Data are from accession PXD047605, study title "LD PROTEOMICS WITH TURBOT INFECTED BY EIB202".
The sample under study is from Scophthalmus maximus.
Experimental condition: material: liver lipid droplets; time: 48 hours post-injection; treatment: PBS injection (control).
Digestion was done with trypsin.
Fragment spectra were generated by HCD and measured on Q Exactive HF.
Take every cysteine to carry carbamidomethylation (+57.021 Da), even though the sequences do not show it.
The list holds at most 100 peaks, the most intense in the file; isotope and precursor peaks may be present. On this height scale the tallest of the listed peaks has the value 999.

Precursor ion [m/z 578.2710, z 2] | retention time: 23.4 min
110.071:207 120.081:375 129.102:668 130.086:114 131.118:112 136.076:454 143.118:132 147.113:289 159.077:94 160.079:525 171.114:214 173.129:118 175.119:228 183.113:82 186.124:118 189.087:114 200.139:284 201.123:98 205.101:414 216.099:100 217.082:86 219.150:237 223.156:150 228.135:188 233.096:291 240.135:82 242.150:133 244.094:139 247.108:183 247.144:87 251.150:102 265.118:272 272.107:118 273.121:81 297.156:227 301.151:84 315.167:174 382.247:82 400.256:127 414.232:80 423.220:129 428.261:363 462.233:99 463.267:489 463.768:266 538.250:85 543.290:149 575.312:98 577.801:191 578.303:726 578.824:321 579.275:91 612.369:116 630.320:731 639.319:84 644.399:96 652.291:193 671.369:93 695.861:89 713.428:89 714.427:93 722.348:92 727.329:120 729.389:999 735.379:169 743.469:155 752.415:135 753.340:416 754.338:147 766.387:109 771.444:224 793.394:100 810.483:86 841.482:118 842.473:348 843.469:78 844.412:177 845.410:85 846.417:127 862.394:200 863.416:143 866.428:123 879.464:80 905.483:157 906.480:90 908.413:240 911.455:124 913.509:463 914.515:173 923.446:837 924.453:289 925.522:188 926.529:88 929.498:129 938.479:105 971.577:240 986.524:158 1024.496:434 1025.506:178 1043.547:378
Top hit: MTGLTNDFEK
Est. probability: 0.99
Elemental formula: C49H78N12O18S
Calculated mass: 1154.5278 Da
Precursor error: -0.3 ppm
Cleavages seen: 8 of 9
Observed mass: 1154.527 Da
Assigned peaks: 120.081: immonium F, 129.102: y1-H2O, 130.086: y1-NH3, 147.113: y1, 205.101: a2, 233.096: b2, 272.107: b3-H2O, 423.220: y3, 462.233: y8 2+, 538.250: y4, 652.291: y5, 753.340: y6, 754.338: y6 isotope, 866.428: y7, 923.446: y8, 924.453: y8 isotope, 1024.496: y9, 1025.506: y9 isotope